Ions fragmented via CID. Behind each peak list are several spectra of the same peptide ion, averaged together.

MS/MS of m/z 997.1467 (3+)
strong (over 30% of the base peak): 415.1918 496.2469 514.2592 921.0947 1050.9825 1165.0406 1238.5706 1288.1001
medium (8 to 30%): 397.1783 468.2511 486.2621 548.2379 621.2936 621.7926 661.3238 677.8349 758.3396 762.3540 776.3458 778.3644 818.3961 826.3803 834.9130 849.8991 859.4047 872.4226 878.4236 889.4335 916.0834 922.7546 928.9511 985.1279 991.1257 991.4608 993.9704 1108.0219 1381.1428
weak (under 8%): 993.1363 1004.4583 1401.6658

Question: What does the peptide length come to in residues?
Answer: It contains 26 residues.

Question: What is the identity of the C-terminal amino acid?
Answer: Lysine (K)

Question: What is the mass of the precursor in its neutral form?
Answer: Multiplying (m/z − 1.00728) by 3 gives a neutral mass of 2988.418 Da.

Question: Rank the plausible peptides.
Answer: EVWVFDIDETSLSNLPYYATHGFGTK (firm)

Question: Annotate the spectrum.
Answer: y8 = 818.3961, y11++ = 621.2936, y12++ = 677.8349, y14++ = 778.3644, y15++ = 834.9130, y16++ = 878.4236, y17++ = 928.9511, y19++ = 1050.9825, y21++ = 1165.0406, y22++ = 1238.5706, y23++ = 1288.1001, y24++ = 1381.1428, y24+++ = 921.0947, b3 = 415.1918, b4 = 514.2592, b5 = 661.3238, b6 = 776.3458, b7 = 889.4335, b8 = 1004.4583, b3-H2O = 397.1783, b4-H2O = 496.2469, b6-H2O = 758.3396, a4 = 486.2621, p-H2O+++ = 991.1257, p-NH3+++ = 991.4608, WVFD internal = 548.2379, y11++ isotope = 621.7926